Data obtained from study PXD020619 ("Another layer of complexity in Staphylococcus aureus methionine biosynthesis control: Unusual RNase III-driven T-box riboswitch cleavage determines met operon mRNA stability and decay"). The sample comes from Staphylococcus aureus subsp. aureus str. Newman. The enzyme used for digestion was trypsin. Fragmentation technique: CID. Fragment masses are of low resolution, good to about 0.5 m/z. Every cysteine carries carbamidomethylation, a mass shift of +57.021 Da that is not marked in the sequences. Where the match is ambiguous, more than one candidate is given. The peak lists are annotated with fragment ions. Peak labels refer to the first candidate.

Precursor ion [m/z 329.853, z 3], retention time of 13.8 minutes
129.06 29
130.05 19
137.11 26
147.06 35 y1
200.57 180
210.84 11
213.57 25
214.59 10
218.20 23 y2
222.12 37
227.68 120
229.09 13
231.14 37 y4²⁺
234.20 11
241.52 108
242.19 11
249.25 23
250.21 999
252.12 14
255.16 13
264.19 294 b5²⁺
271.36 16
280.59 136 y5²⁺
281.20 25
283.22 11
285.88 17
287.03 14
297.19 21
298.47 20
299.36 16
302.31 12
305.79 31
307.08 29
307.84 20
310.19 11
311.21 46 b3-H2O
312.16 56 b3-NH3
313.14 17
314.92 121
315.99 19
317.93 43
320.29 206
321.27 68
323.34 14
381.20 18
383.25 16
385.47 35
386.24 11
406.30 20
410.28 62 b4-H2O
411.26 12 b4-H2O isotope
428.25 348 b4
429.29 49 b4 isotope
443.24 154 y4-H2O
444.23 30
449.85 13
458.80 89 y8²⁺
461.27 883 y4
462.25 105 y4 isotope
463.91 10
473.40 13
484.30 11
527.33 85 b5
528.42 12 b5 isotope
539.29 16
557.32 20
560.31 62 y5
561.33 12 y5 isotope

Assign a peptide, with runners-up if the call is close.
- AKEVVENAK	confident